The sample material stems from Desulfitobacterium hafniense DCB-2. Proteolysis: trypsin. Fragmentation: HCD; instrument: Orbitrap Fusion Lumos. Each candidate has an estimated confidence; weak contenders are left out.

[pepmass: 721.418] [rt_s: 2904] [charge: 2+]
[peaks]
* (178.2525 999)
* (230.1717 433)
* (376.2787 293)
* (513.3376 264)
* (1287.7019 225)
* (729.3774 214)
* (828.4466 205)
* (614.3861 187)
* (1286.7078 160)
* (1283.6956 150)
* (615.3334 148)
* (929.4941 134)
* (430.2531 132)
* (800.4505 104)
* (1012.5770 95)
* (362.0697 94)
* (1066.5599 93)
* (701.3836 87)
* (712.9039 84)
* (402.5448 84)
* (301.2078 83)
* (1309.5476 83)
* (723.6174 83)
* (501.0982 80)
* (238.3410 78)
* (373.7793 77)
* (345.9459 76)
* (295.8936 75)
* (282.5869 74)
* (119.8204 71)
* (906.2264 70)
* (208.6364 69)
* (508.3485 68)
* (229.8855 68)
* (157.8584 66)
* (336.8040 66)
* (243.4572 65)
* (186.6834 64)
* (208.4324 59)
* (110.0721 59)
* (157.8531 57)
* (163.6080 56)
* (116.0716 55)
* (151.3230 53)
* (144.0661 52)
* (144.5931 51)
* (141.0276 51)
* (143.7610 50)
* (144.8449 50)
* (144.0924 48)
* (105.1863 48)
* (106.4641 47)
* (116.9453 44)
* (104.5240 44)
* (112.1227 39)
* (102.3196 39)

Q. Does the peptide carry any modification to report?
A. Yes, specifically a TMT 6/10/11-plex tag on the N-terminus and a TMT 6/10/11-plex tag on K9.

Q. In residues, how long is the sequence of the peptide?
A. Length: 9 residues.

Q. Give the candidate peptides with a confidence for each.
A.
  (tmt)-AEANNVTHK(tmt) (prob. 99%)

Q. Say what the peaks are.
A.
cleaved tag 230.1717
y1 376.2787
y2 513.3376
b5 729.3774
b6 828.4466
y3 614.3861
b4 615.3334
b7 929.4941
b2 430.2531
a6 800.4505
y7 1012.5770
b8 1066.5599
a5 701.3836
parent-NH3++ 712.9039
b1 301.2078
immonium H 110.0721

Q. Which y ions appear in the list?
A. y1, y2, y3 and y7.

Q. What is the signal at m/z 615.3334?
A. The peak at m/z 615.3334 is b4: the first 4 residues (AEAN), charge 1+.

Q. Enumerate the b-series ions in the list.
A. b1, b2, b4, b5, b6, b7 and b8.

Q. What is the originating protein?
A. Basic membrane lipoprotein (Dhaf_2259, B8FSS9), residues 72 to 80.